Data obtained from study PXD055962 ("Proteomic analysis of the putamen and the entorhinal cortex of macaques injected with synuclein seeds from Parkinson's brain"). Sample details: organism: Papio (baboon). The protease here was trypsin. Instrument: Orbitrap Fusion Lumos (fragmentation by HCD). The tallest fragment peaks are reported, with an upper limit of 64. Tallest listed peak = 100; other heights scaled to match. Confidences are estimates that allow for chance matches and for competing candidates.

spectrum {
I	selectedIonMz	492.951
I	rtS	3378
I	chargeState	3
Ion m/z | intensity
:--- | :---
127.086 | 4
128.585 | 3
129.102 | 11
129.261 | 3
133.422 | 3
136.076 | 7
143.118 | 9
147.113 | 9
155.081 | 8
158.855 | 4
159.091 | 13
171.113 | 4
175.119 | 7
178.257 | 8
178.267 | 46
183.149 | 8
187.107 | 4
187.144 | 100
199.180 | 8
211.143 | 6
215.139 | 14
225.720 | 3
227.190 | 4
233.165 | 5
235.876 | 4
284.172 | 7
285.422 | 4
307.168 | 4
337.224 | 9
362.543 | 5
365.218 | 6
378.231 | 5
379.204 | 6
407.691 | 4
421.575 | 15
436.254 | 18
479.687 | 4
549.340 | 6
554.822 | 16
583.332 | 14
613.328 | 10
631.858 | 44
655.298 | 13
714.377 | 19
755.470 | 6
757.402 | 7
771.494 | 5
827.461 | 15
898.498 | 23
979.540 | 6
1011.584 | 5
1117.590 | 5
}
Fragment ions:
| m/z | ion |
|---|---|
| 147.11 | y(1) +K |
| 284.17 | y(2) +H |
| 613.33 | y(5) +SLE |
| 307.17 | y(5)^2+ |
| 714.38 | y(6) +T |
| 827.46 | y(7) +L |
| 898.50 | y(8) +A |
| 1011.58 | y(9) +L |
| 554.82 | y(10)^2+ +P |
| 583.33 | y(11)^2+ +G |
| 631.86 | y(12)^2+ +P |
| 421.58 | y(12)^3+ |
| 215.14 | b(2) +TL |
| 129.10 | y(1)-H2O |
| 187.14 | a(2) |
| 127.09 | internal PG-CO |
| 155.08 | internal PG |
| 183.15 | internal LP-CO |
| 211.14 | internal LP |
| 365.22 | internal LPGP |
| 436.25 | internal PGPLA |
| 549.34 | internal PGPLAL |
Top hit: TLPGPLALTSLEHK, confident
Modifications: none; Molecular formula: C67H113N17O20; Intensity explained: 63%; Bonds covered: 10 of 13; Observed mass: 1475.831 Da; Order taken from the database: T1-L2, S10-E12